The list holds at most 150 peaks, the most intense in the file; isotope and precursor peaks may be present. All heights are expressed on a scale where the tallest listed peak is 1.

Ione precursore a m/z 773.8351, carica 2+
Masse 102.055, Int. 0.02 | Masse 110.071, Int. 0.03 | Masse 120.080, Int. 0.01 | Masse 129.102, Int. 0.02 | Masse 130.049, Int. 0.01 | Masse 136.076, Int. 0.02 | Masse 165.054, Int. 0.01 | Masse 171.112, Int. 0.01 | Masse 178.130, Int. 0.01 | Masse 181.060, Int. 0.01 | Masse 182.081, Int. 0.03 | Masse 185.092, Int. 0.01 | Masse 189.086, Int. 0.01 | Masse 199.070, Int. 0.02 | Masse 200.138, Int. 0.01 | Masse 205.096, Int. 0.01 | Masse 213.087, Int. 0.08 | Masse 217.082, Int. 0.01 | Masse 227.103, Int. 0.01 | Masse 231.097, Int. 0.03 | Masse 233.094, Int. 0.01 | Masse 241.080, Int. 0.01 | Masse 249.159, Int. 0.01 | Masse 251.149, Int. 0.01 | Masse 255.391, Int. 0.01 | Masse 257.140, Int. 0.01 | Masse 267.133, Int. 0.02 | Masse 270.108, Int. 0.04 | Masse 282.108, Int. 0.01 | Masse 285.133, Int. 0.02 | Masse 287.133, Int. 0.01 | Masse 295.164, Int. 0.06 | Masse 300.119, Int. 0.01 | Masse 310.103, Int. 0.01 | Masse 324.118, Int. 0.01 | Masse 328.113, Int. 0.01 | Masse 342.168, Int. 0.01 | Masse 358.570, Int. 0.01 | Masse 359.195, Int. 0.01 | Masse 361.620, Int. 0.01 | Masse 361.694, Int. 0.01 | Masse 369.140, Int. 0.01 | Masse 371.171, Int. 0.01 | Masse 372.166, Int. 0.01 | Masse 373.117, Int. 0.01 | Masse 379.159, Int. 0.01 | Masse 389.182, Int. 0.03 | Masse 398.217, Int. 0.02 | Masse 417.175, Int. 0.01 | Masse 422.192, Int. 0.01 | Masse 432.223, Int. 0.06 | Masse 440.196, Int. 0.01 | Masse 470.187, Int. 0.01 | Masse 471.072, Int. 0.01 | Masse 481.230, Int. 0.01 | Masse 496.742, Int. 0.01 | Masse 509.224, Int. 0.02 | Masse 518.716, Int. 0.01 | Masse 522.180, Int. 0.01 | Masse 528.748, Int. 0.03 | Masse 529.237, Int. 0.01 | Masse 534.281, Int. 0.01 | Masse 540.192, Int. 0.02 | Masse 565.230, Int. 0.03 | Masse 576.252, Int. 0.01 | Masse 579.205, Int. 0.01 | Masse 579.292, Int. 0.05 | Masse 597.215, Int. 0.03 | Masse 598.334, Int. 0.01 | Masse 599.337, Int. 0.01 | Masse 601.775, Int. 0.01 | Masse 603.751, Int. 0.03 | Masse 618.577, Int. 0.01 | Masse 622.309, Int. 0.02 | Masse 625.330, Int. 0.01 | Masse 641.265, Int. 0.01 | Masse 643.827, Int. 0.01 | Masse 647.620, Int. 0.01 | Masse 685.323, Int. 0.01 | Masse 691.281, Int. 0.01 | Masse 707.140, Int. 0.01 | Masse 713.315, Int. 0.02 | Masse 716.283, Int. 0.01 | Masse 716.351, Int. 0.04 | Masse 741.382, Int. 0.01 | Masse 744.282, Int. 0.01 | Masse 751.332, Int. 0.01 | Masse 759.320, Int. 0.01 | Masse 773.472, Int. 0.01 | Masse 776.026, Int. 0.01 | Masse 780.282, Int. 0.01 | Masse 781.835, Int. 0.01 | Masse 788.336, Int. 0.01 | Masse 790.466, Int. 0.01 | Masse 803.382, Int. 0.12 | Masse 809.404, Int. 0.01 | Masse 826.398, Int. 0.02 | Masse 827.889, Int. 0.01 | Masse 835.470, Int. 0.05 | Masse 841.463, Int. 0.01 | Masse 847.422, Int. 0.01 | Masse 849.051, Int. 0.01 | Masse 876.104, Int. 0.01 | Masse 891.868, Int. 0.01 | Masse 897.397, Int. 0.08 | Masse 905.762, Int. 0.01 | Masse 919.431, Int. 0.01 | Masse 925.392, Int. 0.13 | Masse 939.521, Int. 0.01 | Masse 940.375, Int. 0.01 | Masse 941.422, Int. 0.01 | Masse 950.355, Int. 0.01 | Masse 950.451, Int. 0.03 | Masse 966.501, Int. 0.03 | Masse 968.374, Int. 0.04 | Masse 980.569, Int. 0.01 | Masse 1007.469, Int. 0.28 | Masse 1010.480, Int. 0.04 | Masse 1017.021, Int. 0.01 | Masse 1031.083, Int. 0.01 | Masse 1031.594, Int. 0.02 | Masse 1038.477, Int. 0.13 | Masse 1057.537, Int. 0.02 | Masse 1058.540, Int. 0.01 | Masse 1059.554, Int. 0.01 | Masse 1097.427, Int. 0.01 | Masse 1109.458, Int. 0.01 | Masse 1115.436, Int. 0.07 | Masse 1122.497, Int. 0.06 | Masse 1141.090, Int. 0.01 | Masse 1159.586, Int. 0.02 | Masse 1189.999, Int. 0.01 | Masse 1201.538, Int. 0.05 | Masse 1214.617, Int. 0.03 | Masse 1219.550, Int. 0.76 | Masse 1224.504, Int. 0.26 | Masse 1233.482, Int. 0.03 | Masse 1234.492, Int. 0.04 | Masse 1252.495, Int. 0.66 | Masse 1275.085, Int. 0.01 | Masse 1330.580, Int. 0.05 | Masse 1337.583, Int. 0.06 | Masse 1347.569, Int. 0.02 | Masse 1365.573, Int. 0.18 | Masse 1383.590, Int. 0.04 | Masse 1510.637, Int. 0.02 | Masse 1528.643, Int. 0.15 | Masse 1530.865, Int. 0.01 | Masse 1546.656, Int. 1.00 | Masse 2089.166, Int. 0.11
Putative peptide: (-17.03)-QSEPDGFSHFHLY (near certain)
Mods: cyclisation to pyroglutamate on the N-terminus
Calculated mass: 1545.6525 Da
Explained intensity: 72%
Bond coverage: 11 of 12
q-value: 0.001
Protein: TBC1 domain family member 22A (TBC1D22A, Q8WUA7)
Position in protein: 443-455
Protein's organism: Homo sapiens
Measured neutral mass: 1545.656 Da
Residues whose order the peaks leave open: Q1-S2
Peak labels:
1546.66: p
1219.55: y10
1252.50: b11
1007.47: y8
1224.50: a11
1365.57: b12
803.38: y6
213.09: internal-PD
1115.44: b10
1337.58: a12
295.16: y2
432.22: y3
1122.50: y9
579.29: y4
1201.54: y10-H2O
1330.58: y11-H2O
1234.49: b11-H2O
716.35: y5
270.11: internal-PDG
968.37: b9
597.22: b6
110.07: Imm-H
182.08: y1
950.45: y7
136.08: Imm-Y
1347.57: b12-H2O
540.19: b5
102.06: Imm-E
285.13: internal-HF
398.22: internal-FHL
199.07: b2
509.22: internal-SHFH
120.08: Imm-F
950.36: b9-H2O
744.28: b7
522.18: b5-H2O
251.15: internal-HL
310.10: b3-H2O
328.11: b3
641.27: internal-PDGFSH
716.28: a7
1097.43: b10-H2O
940.38: a9
181.06: b2-H2O
217.08: internal-SE
205.10: internal-GF
185.09: internal-PD-CO
417.18: internal-PDGF
227.10: internal-EP
579.21: b6-H2O
257.14: internal-HF-CO
422.19: internal-HFH
372.17: internal-FSH
300.12: a3
189.09: internal-SE-CO

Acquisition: The analysed material came from Homo sapiens. Proteolytic digestion was not part of the sample preparation. Instrument used: Orbitrap Fusion Lumos.